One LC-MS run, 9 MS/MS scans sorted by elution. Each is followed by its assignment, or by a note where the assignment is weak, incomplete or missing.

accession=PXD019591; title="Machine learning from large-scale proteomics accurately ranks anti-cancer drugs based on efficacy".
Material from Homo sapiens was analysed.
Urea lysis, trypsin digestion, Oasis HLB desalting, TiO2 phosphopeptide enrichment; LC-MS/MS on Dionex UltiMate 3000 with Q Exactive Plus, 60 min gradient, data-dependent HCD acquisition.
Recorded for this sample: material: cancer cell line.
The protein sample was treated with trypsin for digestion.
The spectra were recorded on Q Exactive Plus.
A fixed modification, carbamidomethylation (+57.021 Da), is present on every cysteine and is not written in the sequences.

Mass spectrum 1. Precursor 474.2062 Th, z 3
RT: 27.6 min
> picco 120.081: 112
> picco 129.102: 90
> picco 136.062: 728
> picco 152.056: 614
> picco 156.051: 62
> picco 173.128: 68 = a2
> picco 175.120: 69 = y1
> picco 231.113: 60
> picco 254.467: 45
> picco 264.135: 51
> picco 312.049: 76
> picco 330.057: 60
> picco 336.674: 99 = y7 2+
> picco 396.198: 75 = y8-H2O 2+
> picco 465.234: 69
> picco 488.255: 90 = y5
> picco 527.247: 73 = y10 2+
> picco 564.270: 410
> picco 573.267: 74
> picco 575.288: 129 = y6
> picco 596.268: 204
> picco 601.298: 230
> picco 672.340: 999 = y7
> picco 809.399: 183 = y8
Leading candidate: ISS(+79.97)PM(+15.99)HPSAGGQR, probability 70% or IS(+79.97)SPM(+15.99)HPSAGGQR, probability 25%
Positional isomers that this scan does not fully resolve.

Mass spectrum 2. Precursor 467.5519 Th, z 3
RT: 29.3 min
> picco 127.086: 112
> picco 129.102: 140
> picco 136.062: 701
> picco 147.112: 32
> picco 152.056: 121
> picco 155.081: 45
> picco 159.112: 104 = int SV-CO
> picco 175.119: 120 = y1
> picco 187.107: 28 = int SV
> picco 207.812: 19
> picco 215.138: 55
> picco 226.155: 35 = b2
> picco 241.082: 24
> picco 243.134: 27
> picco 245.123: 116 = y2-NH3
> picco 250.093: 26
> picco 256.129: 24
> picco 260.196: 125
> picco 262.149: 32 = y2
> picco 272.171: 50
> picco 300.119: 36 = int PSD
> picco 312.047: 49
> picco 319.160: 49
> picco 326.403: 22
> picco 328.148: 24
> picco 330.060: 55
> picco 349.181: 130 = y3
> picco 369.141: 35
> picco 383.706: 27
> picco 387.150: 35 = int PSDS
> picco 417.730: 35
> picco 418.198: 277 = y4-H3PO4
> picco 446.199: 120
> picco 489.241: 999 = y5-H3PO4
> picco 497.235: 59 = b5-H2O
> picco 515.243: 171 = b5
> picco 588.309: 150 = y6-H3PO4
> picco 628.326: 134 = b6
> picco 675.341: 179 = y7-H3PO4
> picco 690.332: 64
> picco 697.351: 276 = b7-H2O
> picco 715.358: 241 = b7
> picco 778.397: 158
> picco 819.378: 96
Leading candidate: KPSDSLSVAS(+79.97)SSR, probability 98%
Error: -0.4 ppm; Stretches of unproven order: K1-P2, S3-S5, V8-S10

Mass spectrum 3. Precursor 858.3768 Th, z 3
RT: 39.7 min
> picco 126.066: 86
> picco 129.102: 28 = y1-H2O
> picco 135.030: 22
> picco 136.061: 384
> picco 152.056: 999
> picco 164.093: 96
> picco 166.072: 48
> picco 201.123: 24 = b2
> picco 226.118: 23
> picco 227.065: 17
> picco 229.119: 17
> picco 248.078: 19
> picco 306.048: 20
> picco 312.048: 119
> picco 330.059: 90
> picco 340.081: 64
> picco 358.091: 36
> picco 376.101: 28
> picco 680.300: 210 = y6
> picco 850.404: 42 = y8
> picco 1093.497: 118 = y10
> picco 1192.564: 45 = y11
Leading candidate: LSS(+79.97)ERPSSDGEGVVENGITTCNGK, probability 20% or LSSERPSS(+79.97)DGEGVVENGITTCNGK, probability 20% or LSSERPS(+79.97)SDGEGVVENGITTCNGK, probability 15%
Positional isomers that this scan does not fully resolve.

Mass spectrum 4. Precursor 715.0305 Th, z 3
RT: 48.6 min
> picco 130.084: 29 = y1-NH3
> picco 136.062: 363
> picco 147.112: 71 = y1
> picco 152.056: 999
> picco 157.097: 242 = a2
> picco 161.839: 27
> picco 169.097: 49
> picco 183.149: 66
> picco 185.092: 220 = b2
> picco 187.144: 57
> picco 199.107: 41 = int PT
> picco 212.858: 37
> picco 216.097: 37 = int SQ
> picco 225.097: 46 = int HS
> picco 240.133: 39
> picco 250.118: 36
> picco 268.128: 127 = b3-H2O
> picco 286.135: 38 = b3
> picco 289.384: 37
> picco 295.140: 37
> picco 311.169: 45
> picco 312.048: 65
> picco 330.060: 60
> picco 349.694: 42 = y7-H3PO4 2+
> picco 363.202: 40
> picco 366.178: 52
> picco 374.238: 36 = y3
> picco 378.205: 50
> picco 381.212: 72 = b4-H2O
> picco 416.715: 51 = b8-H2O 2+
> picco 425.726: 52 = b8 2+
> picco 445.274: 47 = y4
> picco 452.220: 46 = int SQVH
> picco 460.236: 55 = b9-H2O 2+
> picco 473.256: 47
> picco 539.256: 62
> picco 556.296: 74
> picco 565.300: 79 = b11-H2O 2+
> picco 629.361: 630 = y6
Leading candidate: SPTLSQVHSPLVTS(+79.97)PSANLK, probability 50% or SPTLSQVHS(+79.97)PLVTSPSANLK, probability 25% or SPTLSQVHSPLVT(+79.97)SPSANLK, probability 5%
Positional isomers that this scan does not fully resolve.

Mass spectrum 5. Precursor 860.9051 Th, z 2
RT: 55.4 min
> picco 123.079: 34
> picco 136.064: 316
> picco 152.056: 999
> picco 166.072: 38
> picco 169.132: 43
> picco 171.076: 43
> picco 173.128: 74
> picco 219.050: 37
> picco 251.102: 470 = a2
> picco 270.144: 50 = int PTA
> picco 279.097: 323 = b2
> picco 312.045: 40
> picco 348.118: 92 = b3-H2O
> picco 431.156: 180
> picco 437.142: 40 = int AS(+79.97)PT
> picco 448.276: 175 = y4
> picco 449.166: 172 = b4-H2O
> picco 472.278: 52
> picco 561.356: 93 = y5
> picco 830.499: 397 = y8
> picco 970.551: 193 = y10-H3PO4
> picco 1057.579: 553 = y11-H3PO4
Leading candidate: DYSTVSAS(+79.97)PTALSTLK, probability 85%
Error: -0.7 ppm; Stretches of unproven order: D1-Y2, S3-S8, P9-A11, S13-K16

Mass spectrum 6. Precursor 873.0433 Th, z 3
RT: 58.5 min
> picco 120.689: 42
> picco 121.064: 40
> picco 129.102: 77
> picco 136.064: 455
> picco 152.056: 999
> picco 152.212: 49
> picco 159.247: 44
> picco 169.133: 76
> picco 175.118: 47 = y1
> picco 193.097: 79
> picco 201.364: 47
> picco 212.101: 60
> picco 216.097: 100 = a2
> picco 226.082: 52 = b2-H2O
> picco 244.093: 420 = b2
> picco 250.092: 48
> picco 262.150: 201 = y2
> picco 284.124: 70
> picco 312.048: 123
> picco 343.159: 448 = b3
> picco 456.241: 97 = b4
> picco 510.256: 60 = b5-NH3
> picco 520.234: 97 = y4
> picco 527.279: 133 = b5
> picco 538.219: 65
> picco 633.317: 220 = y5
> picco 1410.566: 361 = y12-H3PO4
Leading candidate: NEVIAIESGPVGYDS(+79.97)EDELEESR, probability 85%
Error: -1.4 ppm; Stretches of unproven order: N1-E2, I6-E18

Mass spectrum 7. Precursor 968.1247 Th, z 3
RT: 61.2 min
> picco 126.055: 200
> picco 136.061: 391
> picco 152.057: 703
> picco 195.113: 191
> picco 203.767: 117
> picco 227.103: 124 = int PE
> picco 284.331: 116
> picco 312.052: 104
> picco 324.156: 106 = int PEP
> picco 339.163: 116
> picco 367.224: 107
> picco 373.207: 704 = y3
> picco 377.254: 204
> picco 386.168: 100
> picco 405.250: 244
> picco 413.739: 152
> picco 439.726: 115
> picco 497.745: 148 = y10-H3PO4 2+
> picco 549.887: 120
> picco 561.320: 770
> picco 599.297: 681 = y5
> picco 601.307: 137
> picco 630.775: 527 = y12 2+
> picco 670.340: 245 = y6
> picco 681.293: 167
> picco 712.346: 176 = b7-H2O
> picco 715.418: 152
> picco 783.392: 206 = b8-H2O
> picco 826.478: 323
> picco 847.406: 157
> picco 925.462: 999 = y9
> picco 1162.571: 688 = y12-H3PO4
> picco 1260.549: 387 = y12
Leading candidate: EDSTLALAVGSESPLATPAS(+79.97)PSAAPEPEK, probability 90%
Error: -0.3 ppm; Stretches of unproven order: E1-T17, P18-S20, P21-A23, P25-E26, P27-K29

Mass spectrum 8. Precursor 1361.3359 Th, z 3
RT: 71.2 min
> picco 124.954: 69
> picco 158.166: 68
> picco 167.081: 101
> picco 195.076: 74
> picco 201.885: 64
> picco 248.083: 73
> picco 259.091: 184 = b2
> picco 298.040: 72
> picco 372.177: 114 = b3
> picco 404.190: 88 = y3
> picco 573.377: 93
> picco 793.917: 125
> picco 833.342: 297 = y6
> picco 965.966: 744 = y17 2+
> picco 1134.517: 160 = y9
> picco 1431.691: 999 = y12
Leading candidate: EEILQPPEPHPVPPILTPS(+79.97)PPSAFPTVTTVWQDNDR, probability 30% or EEILQPPEPHPVPPILT(+79.97)PSPPSAFPTVTTVWQDNDR, probability 30%
Positional isomers that this scan does not fully resolve.

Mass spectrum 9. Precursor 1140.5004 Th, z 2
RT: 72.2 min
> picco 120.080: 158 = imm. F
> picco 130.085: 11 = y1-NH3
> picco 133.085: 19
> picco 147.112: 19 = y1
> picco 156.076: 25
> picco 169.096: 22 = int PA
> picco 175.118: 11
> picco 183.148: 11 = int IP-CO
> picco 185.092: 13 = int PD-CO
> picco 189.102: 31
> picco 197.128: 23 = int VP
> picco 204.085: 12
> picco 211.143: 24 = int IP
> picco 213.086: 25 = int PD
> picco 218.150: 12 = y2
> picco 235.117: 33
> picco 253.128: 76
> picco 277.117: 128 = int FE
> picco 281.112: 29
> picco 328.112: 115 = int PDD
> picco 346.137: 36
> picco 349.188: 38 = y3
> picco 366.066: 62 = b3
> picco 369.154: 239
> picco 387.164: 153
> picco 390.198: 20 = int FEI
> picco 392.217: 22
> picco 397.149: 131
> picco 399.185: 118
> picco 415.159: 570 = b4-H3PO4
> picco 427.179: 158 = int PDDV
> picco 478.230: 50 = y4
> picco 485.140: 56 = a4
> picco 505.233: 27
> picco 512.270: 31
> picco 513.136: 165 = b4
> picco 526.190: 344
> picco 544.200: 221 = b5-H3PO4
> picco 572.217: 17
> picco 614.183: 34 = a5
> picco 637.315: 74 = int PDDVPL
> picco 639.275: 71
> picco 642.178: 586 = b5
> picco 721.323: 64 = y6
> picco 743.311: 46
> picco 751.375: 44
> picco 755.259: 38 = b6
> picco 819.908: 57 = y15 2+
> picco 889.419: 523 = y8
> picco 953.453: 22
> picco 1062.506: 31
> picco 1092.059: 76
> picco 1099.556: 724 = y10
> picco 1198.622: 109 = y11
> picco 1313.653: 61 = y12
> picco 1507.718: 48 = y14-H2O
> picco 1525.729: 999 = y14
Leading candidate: (-17.03)-QSS(+79.97)FEIPDDVPLPAGWEMAK, probability 55% or (-17.03)-QS(+79.97)SFEIPDDVPLPAGWEMAK, probability 45%
Positional isomers that this scan does not fully resolve.